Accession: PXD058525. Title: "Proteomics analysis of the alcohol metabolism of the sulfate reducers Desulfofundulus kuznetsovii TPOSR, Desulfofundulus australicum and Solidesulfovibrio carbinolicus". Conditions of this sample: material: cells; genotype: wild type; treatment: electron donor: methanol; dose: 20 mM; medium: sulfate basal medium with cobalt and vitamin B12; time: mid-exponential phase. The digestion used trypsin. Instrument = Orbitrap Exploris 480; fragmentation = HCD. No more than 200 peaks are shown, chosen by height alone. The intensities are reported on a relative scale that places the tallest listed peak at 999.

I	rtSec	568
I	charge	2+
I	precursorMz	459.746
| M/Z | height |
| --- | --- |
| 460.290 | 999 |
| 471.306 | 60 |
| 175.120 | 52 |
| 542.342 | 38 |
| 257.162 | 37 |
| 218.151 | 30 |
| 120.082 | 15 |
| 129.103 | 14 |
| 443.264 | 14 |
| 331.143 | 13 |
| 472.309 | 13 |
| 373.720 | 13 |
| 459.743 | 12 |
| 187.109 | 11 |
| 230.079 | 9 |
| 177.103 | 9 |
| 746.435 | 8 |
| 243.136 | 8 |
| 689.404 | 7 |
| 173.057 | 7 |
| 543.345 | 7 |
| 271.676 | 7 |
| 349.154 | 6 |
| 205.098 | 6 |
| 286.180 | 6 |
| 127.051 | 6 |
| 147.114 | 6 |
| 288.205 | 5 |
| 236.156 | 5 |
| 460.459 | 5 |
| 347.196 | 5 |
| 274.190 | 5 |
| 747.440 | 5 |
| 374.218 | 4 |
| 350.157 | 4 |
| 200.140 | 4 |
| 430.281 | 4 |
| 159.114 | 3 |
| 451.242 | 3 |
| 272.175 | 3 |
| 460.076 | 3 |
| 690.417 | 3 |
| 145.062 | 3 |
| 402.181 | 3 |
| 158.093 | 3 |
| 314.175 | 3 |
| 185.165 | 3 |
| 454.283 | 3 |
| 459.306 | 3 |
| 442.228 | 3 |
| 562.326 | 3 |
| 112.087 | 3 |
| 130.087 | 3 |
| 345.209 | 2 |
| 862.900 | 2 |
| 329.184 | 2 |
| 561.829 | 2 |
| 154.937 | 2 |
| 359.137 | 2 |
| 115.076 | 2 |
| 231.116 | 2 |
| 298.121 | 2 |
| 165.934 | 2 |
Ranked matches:
#1 GDGFAPAKR	near certain, 99%
Molecular formula: C40H63N13O12
Calculated mass: 917.4719 Da
Bonds covered: 5 of 8
Source protein: Ribosomal RNA small subunit methyltransferase A (rsmA, A0A4V0YQU4)
Position in protein: 13-21
Precursor neutral mass: 917.477 Da
Explained peaks: 112.087 is imm. R-NH3 | 120.082 is imm. F | 145.062 is a2 | 158.093 is y1-NH3 | 173.057 is b2 | 175.120 is y1 | 177.103 is int(GF-CO) | 200.140 is int(AK) | 205.098 is int(GF) | 230.079 is b3 | 236.156 is y4^2 | 271.676 is y5^2 | 272.175 is y5^2 iso1 | 345.209 is y6^2 | 359.137 is b4-H2O | 373.720 is y7^2 | 374.218 is y7^2 iso1 | 454.283 is y4-NH3 | 459.743 is prec^2 | 471.306 is y4 | 472.309 is y4 iso1 | 542.342 is y5 | 543.345 is y5 iso1 | 689.404 is y6 | 746.435 is y7 | 747.440 is y7 iso1